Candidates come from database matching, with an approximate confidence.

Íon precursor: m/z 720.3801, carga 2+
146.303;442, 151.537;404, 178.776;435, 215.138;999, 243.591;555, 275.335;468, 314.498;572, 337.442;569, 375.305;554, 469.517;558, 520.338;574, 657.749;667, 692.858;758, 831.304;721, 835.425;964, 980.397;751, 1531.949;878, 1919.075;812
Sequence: LHDILENVFSGPV
ID confidence: about even, 60%
Not ruled out: none found
Observed mass: 1438.746 Da
Fragment assignments:
146.303;442 <?>, 151.537;404 <?>, 178.776;435 <?>, 215.138;999 <y2>, 243.591;555 <?>, 275.335;468 <?>, 314.498;572 <?>, 337.442;569 <?>, 375.305;554 <?>, 469.517;558 <?>, 520.338;574 <?>, 657.749;667 <?>, 692.858;758 <?>, 831.304;721 <?>, 835.425;964 <b7>, 980.397;751 <?>, 1531.949;878 <?>, 1919.075;812 <?>

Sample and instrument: The origin of the sample is Arabidopsis thaliana. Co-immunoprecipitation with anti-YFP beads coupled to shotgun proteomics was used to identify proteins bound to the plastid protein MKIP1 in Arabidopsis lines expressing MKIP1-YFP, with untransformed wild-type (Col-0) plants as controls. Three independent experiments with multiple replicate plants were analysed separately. Recorded for this sample: strain: Col-0; extract: anti-YFP co-immunoprecipitate. Cleavage enzyme: trypsin. Measurements were performed with Q Exactive as the instrument. Note that fragments of known charge are reported as if singly charged.